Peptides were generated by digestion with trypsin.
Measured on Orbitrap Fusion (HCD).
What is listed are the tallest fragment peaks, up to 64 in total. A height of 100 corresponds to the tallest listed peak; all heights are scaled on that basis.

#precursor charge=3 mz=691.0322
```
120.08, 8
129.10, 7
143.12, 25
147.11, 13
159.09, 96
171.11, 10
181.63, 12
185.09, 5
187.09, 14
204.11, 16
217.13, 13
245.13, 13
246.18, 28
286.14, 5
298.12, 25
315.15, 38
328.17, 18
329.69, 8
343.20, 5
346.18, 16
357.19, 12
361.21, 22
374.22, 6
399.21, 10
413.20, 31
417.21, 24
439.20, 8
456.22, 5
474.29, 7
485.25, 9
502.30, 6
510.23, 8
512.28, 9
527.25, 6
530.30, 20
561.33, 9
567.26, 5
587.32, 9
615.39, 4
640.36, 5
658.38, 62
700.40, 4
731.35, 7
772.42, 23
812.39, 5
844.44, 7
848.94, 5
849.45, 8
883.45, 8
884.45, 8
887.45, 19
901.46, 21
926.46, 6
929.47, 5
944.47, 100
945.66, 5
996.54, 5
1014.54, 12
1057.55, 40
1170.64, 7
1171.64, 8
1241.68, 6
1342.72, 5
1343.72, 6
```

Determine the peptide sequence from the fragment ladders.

Precursor neutral mass is 2070.075 Da (m/z 691.0322, charge state 3+).

From a start of water plus a proton (19.018), the y ions read from the C-terminal end:
y1 147.11: +128.09 = K
y2 246.18: +99.07 = V
y3 361.21: +115.03 = D
y4 474.29: +113.08 = L/I
y5 561.33: +87.04 = S
y6 658.38: +97.05 = P
y7 772.42: +114.04 = N
y8 887.45: +115.03 = D
y9 944.47: +57.02 = G
y10 1057.55: +113.08 = L/I
y11 1170.64: +113.09 = L/I
y12 1241.68: +71.04 = A
y13 1342.72: +101.04 = T
Spacing between the final y ion and MH+: 728.36 = an unread stretch

b-ion ladder, read starting at the N-terminus, from a single proton (1.007):
b2 171.11: +170.10 = a gap that could be A + V, or G + L/I
b3 357.19: +186.08 = W
b4 485.25: +128.06 = Q
b(n) 901.46: +416.21 = an unread stretch
b(n) 1014.54: +113.08 = L/I

Given the precursor mass, the b ion at 485.25 and the y ion at 1342.72 break bonds that are 244.12 apart: a gap that could be F + P, or L/I + M

So far the sequence reads [170.10 Da]WQ[244.12 Da]TALLGDNPSLDVK, with masses in place of the unread parts. Read L as L or I.

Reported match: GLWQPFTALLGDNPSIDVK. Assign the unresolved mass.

GL accounts for the 170.10 gap (calc. 170.106).
PF accounts for the 244.12 gap (calc. 244.121).
The whole peptide comes to 2070.079 Da, against 2070.075 measured.

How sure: 0.99
Peak assignments:
120.08: imm(F)
129.10: y1-H2O
143.12: a2
147.11: y1
159.09: imm(W)
171.11: b2
185.09: PS internal
217.13: PF-CO internal
245.13: PF internal
246.18: y2
286.14: LGD internal
315.15: WQ internal
328.17: PFT-H2O internal
329.69: y6++
343.20: y3-H2O
346.18: PFT internal
357.19: b3
361.21: y3
413.20: PSID internal
417.21: PFTA internal
474.29: y4
485.25: b4
530.30: PFTAL internal
561.33: y5
658.38: y6
772.42: y7
848.94: y16-H2O++
849.45: y16-NH3++
883.45: b8-H2O
884.45: b8-H2O isotope
887.45: y8
901.46: b8
926.46: y9-H2O
944.47: y9
1014.54: b9
1057.55: y10
1170.64: y11
1171.64: y11 isotope
1241.68: y12
1342.72: y13
1343.72: y13 isotope